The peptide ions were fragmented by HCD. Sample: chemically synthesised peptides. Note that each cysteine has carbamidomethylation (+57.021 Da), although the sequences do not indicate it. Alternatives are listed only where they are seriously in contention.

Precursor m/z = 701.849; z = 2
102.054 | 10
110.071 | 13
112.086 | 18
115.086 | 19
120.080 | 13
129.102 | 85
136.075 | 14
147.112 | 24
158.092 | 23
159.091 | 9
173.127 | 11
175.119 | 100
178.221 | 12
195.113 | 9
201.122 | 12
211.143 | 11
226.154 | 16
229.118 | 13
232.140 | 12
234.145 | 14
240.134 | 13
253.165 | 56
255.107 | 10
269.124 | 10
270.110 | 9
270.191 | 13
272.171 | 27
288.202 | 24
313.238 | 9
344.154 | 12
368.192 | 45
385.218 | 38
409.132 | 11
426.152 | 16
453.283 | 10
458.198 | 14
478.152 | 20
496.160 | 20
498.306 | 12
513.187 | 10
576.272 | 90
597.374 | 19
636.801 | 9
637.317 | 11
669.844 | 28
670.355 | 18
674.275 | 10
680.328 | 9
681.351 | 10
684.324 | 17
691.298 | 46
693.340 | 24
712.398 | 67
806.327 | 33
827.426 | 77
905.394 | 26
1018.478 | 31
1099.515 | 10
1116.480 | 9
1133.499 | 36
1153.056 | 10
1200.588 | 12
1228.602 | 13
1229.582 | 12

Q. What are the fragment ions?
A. 175.12 y1; 576.27 y5; 691.30 y6; 806.33 y7; 905.39 y8; 1018.48 y9; 1133.50 y10; 270.19 b2; 385.22 b3; 498.31 b4; 597.37 b5; 712.40 b6; 827.43 b7; 158.09 y1-NH3; 344.15 y3-NH3; 458.20 y4-NH3; 674.28 y6-NH3; 1116.48 y10-NH3; 636.80 y11-NH3++; 253.17 b2-NH3; 368.19 b3-NH3; 693.34 p-NH3++; 201.12 int. DL-CO; 229.12 int. DL; 102.05 E immonium; 112.09 R-NH3 immonium

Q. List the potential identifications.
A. LRDLVDDTNGER
Confidence: secure

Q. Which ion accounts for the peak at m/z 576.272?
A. m/z 576.272 represents y5, namely the last 5 residues (TNGER), charge 1+.